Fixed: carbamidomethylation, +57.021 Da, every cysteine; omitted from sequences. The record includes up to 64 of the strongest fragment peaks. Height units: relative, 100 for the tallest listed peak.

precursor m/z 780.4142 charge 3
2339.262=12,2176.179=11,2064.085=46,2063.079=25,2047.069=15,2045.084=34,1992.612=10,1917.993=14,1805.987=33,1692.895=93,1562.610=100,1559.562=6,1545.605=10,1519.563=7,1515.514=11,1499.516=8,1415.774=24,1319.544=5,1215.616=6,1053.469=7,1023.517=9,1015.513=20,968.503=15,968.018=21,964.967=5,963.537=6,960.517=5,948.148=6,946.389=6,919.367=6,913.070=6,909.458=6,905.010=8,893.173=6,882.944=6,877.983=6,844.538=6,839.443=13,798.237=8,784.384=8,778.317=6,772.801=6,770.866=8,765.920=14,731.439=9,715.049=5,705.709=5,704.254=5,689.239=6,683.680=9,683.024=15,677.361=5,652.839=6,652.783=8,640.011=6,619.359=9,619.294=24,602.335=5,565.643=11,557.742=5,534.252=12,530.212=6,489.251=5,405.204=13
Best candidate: YLQEIYNSNNQKITNLKQK
Probability correct: 0.90
Molecular formula: C103H167N29O33; Matched intensity: 42%; Backbone bonds with an ion: 8 of 18; Protein: Fibrinogen gamma chain (Fgg, Q8VCM7); Protein positions: 134-152; Precursor neutral mass: 2338.221 Da
Fragment matches:
  534.252 b4
  731.439 y6
  844.538 y7
  968.018 y16++
  1023.517 y17-NH3++
  1415.774 y12
  1692.895 y14
  1805.987 y15
  1917.993 y16-NH3
  2045.084 y17-H2O
  2047.069 b17-H2O
  2063.079 y17
  2064.085 y17 isotope
  2176.179 y18

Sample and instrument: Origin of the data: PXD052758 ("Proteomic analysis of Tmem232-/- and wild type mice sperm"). The specimen is from Mus musculus. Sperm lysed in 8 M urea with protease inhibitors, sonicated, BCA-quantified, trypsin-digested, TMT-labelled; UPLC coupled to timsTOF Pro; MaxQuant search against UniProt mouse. Sample conditions: material: sperm from caudal epididymis; time: 8 weeks old; multiplexed genotypes: Tmem232 knockout and wild type. The digest was prepared with trypsin. The mass spectrometer was timsTOF Pro. These are deconvoluted peaks, so an ion of higher charge, the precursor included, can appear at its 1+ m/z.